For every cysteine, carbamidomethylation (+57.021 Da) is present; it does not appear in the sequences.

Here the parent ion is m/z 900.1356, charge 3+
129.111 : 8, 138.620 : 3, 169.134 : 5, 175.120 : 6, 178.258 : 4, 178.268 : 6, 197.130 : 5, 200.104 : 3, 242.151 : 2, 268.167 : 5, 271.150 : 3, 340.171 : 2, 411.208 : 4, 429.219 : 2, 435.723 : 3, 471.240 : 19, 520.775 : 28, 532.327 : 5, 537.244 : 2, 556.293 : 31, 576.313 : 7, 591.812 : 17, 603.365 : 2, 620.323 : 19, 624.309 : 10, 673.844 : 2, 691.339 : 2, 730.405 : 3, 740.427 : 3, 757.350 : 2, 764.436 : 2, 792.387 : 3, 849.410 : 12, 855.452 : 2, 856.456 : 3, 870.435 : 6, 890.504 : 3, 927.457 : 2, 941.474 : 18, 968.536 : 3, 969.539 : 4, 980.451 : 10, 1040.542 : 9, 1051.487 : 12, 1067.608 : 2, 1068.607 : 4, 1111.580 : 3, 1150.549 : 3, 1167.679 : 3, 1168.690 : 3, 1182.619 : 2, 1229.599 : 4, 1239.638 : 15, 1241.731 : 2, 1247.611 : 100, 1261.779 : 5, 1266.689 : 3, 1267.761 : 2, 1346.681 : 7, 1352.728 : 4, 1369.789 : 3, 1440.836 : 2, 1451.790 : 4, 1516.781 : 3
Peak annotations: y1 = 175.120; y6 = 576.313; y7 = 691.339; y8 = 792.387; y9 = 849.410; y10 = 980.451; y11 = 1051.487; y12 = 1150.549; y13 = 1247.611; y13^2+ = 624.309; y14 = 1346.681; y14^2+ = 673.844; y16 = 1516.781; b3 = 268.167; b11 = 870.435; b12 = 941.474; b13 = 1040.542; b14 = 1111.580; b15 = 1182.619; b16 = 1239.638; b17 = 1352.728; b18 = 1451.790; y13-H2O = 1229.599; int(VP-CO) = 169.134; int(VP) = 197.130; int(AAG) = 200.104; int(AVA) = 242.151
Proposed sequence: IPGGSSSGAGVAVAAGLVPVAMGTDTGGSVR
How sure: 95%
Mods: none | Elemental formula: C113H192N34O40S | Calculated mass: 2697.3756 Da | Mass error: +3.5 ppm | Protein match: Indoleacetamide hydrolase (RHE_PE00322, Q2K0W3) | Location: 154-184 | Observed mass: 2697.385 Da

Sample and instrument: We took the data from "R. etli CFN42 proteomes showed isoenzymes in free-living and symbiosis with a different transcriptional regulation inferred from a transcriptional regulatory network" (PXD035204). The sample was taken from Rhizobium etli CFN 42. Sample details: strain: CFN42; material: bacteroids from root nodules; setting: symbiosis with Phaseolus vulgaris; time: 18 days post-inoculation. The proteins were cleaved with trypsin. Data were collected with HCD fragmentation on LTQ.